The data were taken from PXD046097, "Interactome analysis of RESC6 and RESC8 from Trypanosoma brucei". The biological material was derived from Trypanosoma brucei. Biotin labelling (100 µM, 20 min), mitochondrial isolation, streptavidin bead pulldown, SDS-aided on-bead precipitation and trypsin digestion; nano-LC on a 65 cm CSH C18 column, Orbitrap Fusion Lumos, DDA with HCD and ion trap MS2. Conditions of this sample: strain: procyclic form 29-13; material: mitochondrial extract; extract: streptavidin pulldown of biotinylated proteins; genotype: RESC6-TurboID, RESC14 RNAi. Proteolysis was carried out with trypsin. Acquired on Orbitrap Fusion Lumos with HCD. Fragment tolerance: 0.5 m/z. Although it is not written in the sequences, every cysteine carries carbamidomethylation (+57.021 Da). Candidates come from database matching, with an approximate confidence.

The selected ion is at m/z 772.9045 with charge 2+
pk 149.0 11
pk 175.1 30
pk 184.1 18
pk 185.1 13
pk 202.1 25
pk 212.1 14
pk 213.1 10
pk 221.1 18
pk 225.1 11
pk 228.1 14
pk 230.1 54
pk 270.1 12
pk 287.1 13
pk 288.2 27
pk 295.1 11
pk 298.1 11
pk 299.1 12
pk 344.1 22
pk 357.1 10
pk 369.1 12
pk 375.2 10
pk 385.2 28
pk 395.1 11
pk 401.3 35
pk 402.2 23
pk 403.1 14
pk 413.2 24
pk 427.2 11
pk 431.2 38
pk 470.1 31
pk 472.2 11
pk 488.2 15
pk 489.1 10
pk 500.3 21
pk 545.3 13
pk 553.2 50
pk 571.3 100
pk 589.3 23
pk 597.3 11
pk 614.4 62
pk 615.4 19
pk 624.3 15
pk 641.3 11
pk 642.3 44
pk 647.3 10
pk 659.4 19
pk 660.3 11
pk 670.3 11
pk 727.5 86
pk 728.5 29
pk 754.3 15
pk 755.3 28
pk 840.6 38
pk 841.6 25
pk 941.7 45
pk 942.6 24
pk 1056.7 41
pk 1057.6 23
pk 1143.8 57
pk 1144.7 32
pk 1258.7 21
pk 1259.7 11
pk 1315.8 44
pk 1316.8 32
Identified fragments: [(175.1, "y1"), (202.1, "a2"), (212.1, "b2-H2O"), (230.1, "b2"), (270.1, "b3-NH3"), (287.1, "b3"), (288.2, "y2"), (385.2, "b4-NH3"), (401.3, "y3"), (402.2, "b4"), (472.2, "b5-NH3"), (500.3, "y4"), (614.4, "y5"), (615.4, "y5 iso1"), (727.5, "y6"), (728.5, "y6 iso1"), (840.6, "y7"), (841.6, "y7 iso1"), (941.7, "y8"), (942.6, "y8 iso1"), (1056.7, "y9"), (1057.6, "y9 iso1"), (1143.8, "y10"), (1144.7, "y10 iso1"), (1258.7, "y11"), (1259.7, "y11 iso1"), (1315.8, "y12"), (1316.8, "y12 iso1")]
Sequence: NDGDSDTLLNVLLR
ID confidence: confident
Precursor mass error: +6.6 ppm; Backbone bonds with an ion: 12 of 13; Taxon: Trypanosoma brucei; Neutral mass: 1543.794 Da